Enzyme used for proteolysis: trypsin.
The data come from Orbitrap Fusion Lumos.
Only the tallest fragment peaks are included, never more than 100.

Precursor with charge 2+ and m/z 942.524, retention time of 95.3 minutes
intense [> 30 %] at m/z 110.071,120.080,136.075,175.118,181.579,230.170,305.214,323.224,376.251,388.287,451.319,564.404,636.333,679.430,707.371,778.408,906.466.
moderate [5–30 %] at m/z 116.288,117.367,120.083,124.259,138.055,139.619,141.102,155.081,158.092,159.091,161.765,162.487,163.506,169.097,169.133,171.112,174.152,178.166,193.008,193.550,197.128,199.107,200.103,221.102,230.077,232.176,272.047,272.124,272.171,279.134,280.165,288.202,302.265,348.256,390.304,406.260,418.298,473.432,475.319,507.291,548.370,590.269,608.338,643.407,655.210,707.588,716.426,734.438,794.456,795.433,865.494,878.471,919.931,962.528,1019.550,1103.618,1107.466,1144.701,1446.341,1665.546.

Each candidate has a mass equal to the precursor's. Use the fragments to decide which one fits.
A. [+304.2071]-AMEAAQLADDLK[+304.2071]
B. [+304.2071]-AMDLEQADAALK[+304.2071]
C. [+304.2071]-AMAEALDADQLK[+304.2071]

A fits best.

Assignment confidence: confident, 99%
Interpreted peaks:
whole tag	305.214
b1	376.251
y1	451.319
b4	707.371
b3	636.333
b6	906.466
b5	778.408
y2	564.404
y3	679.430
a1	348.256
b2	507.291
b7	1019.550
y5	865.494
y4	794.456
a6	878.471
a3	608.338
int. EAA	272.124